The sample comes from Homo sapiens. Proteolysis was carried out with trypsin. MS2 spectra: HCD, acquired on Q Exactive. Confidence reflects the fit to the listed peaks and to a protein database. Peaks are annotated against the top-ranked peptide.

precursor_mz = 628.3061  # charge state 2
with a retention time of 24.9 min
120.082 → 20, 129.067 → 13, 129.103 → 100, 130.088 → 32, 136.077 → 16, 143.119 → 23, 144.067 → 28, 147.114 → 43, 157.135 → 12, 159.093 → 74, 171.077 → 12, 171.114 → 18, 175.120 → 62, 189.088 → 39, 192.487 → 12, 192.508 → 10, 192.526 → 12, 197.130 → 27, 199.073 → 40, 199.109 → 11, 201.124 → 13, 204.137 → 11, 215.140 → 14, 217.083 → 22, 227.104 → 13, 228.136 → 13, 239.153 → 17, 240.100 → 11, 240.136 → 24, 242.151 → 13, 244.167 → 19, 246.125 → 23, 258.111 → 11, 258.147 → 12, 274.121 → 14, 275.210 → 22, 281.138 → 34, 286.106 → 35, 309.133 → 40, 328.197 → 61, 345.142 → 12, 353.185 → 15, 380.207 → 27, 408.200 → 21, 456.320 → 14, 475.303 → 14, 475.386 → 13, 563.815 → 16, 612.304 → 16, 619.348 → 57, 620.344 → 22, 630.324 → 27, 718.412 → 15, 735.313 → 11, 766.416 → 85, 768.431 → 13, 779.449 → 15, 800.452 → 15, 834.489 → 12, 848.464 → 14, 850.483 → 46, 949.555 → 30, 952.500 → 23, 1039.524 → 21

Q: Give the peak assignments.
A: 129.103 (y1-18), 766.416 (y6), 159.093 (Imm-W), 619.348 (y5), 147.114 (y1), 199.073 (b2-18), 189.088 (a2), 286.106 (b3-18), 130.088 (y1-17), 952.500 (y7), 217.083 (b2), 275.210 (y2), 1039.524 (y8), 120.082 (Imm-F), 345.142 (int. SEQ)

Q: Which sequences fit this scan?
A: DTSWFSEQKK [99%]

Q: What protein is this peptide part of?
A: Protein SLX4IP (SLX4IP, Q5VYV7), residues 29 to 38.

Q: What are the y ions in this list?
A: y1, y2, y5, y6, y7 and y8.

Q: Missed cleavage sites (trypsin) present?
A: The peptide has 1, after K9.

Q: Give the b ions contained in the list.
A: b2.